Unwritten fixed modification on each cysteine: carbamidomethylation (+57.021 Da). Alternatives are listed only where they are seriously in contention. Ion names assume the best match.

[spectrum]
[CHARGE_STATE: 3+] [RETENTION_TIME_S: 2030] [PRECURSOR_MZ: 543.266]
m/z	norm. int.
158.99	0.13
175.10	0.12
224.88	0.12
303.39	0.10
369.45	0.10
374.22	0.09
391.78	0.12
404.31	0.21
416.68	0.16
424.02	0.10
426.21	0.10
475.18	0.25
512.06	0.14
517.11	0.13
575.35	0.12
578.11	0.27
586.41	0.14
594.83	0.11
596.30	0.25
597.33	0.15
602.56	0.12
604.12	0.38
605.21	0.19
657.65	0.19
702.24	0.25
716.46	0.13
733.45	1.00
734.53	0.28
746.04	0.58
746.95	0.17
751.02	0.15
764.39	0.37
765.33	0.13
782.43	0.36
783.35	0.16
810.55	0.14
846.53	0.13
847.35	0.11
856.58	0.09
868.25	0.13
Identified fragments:
* 733.45 = y6
* 746.04 = y13++
* 764.39 = b7-H2O
* 782.43 = b7
* 734.53 = y6 iso1
* 596.30 = b6
* 404.31 = y3
* 783.35 = b7 iso1
* 586.41 = y5-H2O
* 765.33 = b7-H2O iso1
* 158.99 = W immonium
* 846.53 = y7
* 517.11 = y8++
* 175.10 = y1
* 602.56 = y10++
* 391.78 = b7++
* 424.02 = y7++
* 303.39 = y2
Peptide call: HSAEGNWIEEATKR
Confidence: high
Close rivals: none close
Intensity explained: 56%
Protein's organism: Sus scrofa
Precursor neutral mass: 1626.776 Da
Order not shown by the fragments: S2-E4, G5-N6, E9-A11

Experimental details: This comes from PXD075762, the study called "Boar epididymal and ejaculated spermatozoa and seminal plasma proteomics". The origin of the sample is Sus scrofa domesticus. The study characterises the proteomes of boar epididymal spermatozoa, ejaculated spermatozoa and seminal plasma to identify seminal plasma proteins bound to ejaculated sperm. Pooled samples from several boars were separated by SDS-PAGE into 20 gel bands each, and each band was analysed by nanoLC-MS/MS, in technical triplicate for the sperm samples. The sample: strain: Pietrain; material: epididymal spermatozoa; health: mature fertile; fraction: gel band 15; extract: SDS extraction, SDS-PAGE in-gel tryptic digest. Peptides were produced with trypsin as the protease. The fragmentation method was CID, and the measurements were made on LTQ Orbitrap Velos. The fragment scans are low resolution (about ±0.5 m/z).